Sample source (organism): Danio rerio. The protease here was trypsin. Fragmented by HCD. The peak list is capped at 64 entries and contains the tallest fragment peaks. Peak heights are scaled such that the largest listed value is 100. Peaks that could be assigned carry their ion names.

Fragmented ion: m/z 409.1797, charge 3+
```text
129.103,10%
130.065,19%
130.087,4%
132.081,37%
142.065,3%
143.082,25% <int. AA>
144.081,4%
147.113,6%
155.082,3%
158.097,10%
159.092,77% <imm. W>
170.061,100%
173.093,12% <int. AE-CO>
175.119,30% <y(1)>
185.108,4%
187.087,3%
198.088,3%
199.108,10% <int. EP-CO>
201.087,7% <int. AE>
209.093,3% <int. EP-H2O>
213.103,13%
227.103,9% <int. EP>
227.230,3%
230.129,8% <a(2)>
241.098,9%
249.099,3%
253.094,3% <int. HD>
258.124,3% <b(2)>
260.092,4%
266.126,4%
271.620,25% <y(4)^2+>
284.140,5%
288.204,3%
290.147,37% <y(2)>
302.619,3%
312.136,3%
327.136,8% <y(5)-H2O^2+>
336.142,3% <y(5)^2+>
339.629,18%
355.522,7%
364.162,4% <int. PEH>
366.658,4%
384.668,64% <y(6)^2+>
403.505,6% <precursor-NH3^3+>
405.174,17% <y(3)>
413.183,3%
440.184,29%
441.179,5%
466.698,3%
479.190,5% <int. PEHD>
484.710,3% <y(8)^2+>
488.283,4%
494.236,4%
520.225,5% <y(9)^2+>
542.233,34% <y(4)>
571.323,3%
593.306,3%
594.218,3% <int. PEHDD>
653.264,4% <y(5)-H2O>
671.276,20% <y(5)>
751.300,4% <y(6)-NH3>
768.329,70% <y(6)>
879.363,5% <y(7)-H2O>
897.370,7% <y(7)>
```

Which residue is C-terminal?
R = arginine.

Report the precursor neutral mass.
Evaluating 3 × (m/z − 1.00728) gives 1224.517 Da.

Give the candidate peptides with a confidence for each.
WAAEPEHDDR
Probability correct: 99%

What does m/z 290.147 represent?
Ion: y(2). m/z: 290.147. Corresponds to the last 2 residues (DR), charge 1+.

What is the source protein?
Cytochrome c1, heme protein, mitochondrial (cyc1, Q3B7R0), residues 258 to 267.